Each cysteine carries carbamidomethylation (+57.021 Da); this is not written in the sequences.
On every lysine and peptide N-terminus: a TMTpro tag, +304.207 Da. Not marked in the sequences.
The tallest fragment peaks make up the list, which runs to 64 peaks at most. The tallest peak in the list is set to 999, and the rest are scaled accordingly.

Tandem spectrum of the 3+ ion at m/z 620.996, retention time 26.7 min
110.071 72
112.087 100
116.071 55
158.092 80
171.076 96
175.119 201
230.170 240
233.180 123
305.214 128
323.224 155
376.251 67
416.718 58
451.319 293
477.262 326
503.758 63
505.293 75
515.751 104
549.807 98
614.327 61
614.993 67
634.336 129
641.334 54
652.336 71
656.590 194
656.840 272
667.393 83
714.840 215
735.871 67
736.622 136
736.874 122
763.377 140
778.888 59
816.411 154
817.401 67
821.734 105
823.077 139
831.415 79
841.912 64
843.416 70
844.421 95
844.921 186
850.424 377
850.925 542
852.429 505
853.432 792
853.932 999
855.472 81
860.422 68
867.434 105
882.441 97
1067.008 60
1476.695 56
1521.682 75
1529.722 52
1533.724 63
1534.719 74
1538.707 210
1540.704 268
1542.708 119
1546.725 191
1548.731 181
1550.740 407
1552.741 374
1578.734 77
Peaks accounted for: 112.087: imm(R-NH3); 305.214: whole tag; 376.251: b1; 451.319: y1; 503.758: b6(2+); 505.293: b2; 549.807: y7(2+); 614.327: y8(2+); 614.993: parent-H2O(3+); 634.336: b3; 667.393: y3; 763.377: b4; 855.472: y5
Candidate: AEEESRSTSEK [fairly high, 90%]
Chemical formula: C64[13C]14H131N17[15N]4O30
Monoisotopic mass: 1859.9722 Da
Intensity explained: 13%
Bonds covered: 7 of 10
Taxon: Homo sapiens
Order taken from the database: S5-R6, S7-T8, S9-E10

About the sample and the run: In terms of species, the sample is from Homo sapiens. Peptides were generated by digestion with trypsin. Note that the data were acquired on Orbitrap Exploris 480 with HCD fragmentation.